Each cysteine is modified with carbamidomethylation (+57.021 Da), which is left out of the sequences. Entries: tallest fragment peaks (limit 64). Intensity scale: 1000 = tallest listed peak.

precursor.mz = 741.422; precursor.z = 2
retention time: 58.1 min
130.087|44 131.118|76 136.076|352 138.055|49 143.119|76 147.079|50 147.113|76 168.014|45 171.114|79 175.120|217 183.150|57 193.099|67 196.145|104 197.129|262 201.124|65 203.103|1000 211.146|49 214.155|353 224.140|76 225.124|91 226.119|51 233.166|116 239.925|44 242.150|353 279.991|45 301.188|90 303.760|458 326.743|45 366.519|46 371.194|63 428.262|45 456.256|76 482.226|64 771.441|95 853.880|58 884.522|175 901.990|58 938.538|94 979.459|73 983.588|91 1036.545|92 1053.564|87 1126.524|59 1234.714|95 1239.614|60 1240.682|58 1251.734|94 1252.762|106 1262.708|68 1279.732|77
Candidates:
1) QLEQVIARDLLPS	99%
Formula: C65H112N18O21
Calculated monoisotopic mass: 1480.8249 Da
Backbone bonds with an ion: 8 of 12
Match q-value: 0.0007
Precursor neutral mass: 1480.829 Da
Specificity: one end was not made by the enzyme
Order not fixed by the main ion series: Q1-L2, A7-R8, P12-S13
What each peak is:
- 183.150: internal LP-CO
- 203.103: y2+
- 211.146: internal LP
- 214.155: a2+
- 224.140: b2-H2O+
- 225.124: b2-NH3+
- 242.150: b2+
- 371.194: b3+
- 456.256: internal IARD
- 482.226: b4-NH3+
- 771.441: y7+
- 884.522: y8+
- 938.538: b8+
- 983.588: y9+
- 1036.545: b9-NH3+
- 1053.564: b9+
- 1240.682: y11+
- 1251.734: a11+
- 1262.708: b11-NH3+
- 1279.732: b11+

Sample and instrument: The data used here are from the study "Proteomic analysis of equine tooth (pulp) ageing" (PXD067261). Sample from Equus caballus. Conditions of this sample: material: dental pulp of cheek tooth; extract: guanidine hydrochloride extract. Proteolytic enzyme: trypsin. The spectra were recorded on Q Exactive HF.